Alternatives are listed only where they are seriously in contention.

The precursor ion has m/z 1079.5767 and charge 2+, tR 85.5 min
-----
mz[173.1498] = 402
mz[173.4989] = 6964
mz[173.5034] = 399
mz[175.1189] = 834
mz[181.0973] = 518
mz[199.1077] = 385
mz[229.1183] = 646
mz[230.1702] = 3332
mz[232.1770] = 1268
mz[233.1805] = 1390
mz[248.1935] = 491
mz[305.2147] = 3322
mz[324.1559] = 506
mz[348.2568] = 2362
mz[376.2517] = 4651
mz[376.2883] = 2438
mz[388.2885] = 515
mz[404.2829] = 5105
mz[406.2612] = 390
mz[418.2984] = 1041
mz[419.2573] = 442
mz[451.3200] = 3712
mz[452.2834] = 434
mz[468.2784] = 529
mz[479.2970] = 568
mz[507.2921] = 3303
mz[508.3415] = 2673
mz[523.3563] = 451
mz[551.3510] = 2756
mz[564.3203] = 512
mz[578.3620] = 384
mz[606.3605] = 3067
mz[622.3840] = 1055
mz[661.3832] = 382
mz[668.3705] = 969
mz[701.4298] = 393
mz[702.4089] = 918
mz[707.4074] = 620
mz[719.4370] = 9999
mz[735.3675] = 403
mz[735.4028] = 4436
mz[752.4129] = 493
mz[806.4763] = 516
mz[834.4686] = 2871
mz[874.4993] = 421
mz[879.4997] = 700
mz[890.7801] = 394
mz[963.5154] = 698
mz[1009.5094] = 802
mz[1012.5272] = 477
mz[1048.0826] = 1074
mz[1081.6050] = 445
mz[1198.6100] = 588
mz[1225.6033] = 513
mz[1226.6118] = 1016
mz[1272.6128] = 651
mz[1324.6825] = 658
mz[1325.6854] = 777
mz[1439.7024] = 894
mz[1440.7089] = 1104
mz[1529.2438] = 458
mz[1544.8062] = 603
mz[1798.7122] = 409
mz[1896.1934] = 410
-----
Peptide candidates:
1) (+304.21)-AMVEVEDFVDPNGK(+304.21) (0.90)
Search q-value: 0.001
Protein's organism: Rattus norvegicus
Measured neutral mass: 2157.139 Da
Peaks accounted for: y(1) 451.3200, y(2) 508.3415, y(3) 622.3840, y(4) 719.4370, b(1) 376.2517, b(2) 507.2921, b(3) 606.3605, b(4) 735.4028, b(5) 834.4686, b(6) 963.5154, b(8) 1225.6033, b(9) 1324.6825, b(10) 1439.7024, y(4)-H2O 701.4298, y(4)-NH3 702.4089, a(1) 348.2568, a(2) 479.2970, a(3) 578.3620, a(4) 707.4074, a(5) 806.4763, internal-VE 229.1183, tag ion 305.2147, b(9) 13C 1325.6854, b(10) 13C 1440.7089

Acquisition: Origin (species): Rattus norvegicus. Sample conditions: material: whole brain. Proteolysis: trypsin. Spectra were recorded on Orbitrap Fusion using HCD fragmentation.